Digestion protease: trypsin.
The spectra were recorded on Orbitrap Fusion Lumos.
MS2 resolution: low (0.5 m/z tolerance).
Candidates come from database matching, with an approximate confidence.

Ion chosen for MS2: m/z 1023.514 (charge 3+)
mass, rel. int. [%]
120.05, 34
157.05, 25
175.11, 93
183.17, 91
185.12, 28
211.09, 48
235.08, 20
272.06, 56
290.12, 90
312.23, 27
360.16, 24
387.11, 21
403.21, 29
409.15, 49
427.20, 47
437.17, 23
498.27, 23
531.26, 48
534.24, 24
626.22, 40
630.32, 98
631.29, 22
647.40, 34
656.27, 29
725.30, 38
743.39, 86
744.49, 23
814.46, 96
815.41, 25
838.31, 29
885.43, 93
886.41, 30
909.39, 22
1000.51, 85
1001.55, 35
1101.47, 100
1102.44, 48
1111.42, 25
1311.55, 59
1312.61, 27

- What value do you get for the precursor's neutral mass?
  The value is 3067.520 Da, the product of (m/z − 1.00728) and 3.

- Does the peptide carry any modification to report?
  No, none to report.

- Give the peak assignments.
  175.11 -> y1 +R | 403.21 -> y3 +LD | 531.26 -> y4 +Q | 630.32 -> y5 +V | 743.39 -> y6 +I | 814.46 -> y7 +A | 885.43 -> y8 +A | 1000.51 -> y9 +D | 1101.47 -> y10 +T | 1311.55 -> y12 +PL | 656.27 -> y12^2 | 437.17 -> b4 | 534.24 -> b5 +P | 647.40 -> b6 +L | 409.15 -> a4 | 157.05 -> b2-H2O or y1-H2O | 272.06 -> b3-H2O or y2-H2O | 290.12 -> y2 or b3 | 120.05 -> F immonium | 631.29 -> y5+i | 744.49 -> y6+i | 815.41 -> y7+i | 886.41 -> y8+i | 1001.55 -> y9+i | 1102.44 -> y10+i | 1312.61 -> y12+i

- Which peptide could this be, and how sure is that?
  SSDFPLPFDHEVLASDPLTDAAIVQLDR, secure

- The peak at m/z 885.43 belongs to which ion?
  Assignment for m/z 885.43: y8, i.e. the last 8 residues (AAIVQLDR), charge 1+.

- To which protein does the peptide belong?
  Uncharacterized protein (SPN3US_0070, G5DEG3), residues 10 to 37.